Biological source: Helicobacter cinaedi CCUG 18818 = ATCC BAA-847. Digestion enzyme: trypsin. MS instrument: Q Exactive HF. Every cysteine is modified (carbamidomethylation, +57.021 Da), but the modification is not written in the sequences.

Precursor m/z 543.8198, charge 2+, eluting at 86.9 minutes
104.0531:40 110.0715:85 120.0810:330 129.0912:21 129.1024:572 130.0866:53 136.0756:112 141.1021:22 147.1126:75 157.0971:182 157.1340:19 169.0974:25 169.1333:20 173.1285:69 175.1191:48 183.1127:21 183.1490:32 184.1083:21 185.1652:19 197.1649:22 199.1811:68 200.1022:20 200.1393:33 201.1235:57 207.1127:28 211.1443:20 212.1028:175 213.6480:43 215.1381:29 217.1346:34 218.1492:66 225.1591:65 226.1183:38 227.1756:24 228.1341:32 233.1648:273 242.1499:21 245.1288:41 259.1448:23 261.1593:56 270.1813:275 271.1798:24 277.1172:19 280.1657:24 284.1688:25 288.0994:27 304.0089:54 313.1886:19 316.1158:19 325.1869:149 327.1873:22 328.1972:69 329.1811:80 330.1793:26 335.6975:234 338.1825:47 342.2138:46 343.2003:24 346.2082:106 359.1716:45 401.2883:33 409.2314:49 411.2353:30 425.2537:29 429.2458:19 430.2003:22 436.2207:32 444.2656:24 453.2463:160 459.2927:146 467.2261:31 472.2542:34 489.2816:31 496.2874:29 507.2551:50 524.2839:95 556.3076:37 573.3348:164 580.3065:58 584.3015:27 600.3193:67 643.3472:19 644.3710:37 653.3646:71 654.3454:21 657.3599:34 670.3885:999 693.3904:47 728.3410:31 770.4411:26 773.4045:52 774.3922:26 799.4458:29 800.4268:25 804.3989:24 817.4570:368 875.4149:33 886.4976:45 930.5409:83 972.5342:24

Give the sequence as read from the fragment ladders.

Precursor: m/z 543.8198; charge: 2+; neutral mass: 1085.625 Da.

Reading from the C-terminal end, the y series starts at water plus a proton (19.018):
y1 147.1126: +128.0948 = K
y2 218.1492: +71.0366 = A
y3 346.2082: +128.0590 = Q
y4 459.2927: +113.0845 = L/I
y5 573.3348: +114.0421 = N
y6 670.3885: +97.0537 = P
y7 817.4570: +147.0685 = F
y8 930.5409: +113.0839 = L/I
Intact peptide (MH+) less the final y ion: 156.09 = a gap, perhaps R, or G + V

Reading from the N-terminal end, the b series starts at a proton (1.007):
b? 157.0971: +156.0898 = a gap, perhaps R, or G + V
b? 270.1813: +113.0842 = L/I

The steps fix [gap 156.0898]LFPNLQAK, where a mass stands for residues that they leave open. L stands for leucine or isoleucine, which have the same mass.

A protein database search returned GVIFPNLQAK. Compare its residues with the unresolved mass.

The gap of 156.0898 is GV, calculated 156.090.
Whole peptide: calculated 1085.623 Da, measured 1085.625.

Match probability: 99%
Matched peaks: 120.0810 immonium F; 129.1024 a2; 130.0866 y1-NH3; 147.1126 y1; 157.0971 b2; 184.1083 internal PN-CO; 200.1022 internal QA; 200.1393 y2-H2O; 201.1235 y2-NH3; 212.1028 internal PN; 217.1346 internal FP-CO; 218.1492 y2; 228.1341 internal NL; 233.1648 internal IF-CO; 242.1499 internal LQ; 245.1288 internal FP; 261.1593 internal IF; 270.1813 b3; 313.1886 internal LQA; 325.1869 internal PNL; 327.1873 y6-NH3++; 328.1972 y3-H2O; 329.1811 y3-NH3; 335.6975 y6++; 346.2082 y3; 359.1716 internal FPN; 409.2314 y7++; 453.2463 internal PNLQ; 459.2927 y4; 472.2542 internal IFPN; 496.2874 b5-H2O; 524.2839 internal PNLQA; 556.3076 y5-NH3; 573.3348 y5; 653.3646 y6-NH3; 670.3885 y6; 800.4268 y7-NH3; 817.4570 y7; 930.5409 y8